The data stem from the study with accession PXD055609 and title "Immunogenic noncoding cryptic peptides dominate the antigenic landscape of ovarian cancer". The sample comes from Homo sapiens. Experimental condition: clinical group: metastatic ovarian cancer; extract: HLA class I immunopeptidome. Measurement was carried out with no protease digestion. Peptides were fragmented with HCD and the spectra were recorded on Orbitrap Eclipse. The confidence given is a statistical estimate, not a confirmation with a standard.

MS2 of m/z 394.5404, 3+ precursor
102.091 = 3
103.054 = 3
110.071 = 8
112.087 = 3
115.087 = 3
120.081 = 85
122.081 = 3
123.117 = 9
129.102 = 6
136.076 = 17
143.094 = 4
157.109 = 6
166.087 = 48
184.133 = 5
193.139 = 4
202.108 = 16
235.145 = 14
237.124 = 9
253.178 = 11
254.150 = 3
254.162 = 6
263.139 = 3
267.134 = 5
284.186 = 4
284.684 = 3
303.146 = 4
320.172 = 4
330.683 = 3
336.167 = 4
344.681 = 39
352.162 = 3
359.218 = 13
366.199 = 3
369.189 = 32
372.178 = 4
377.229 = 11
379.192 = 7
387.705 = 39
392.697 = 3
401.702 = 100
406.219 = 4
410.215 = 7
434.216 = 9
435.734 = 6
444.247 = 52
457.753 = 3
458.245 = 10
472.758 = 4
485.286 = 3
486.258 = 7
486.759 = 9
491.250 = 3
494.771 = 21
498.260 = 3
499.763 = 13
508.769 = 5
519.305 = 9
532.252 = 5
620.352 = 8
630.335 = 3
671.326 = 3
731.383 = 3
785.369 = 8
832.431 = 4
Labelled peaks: 112.087 immonium R-NH3, 120.081 immonium F, 136.076 immonium Y, 166.087 y1, 254.162 b2, 267.134 y2, 320.172 YR internal, 336.167 b5-NH3(2+), 344.681 b5(2+), 352.162 b3-NH3, 369.189 b3, 392.697 b6-H2O(2+), 401.702 b6(2+), 434.216 YRN internal, 458.245 b7(2+), 485.286 RNIT internal, 499.763 b8-H2O(2+), 508.769 b8(2+), 532.252 b4, 671.326 b5-NH3, 785.369 b6-NH3
Possible sequences:
- RPDYRNITF 99%
Formula: C53H80N16O15; Calculated monoisotopic mass: 1180.5989 Da; Precursor mass error: +0.4 ppm; Intensity explained: 54%; Bonds covered: 7 of 8; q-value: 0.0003; From protein: Methionine synthase (MTR, Q99707); Residues: 161-169; Species: Homo sapiens; Residues the ladder does not order: R1-P2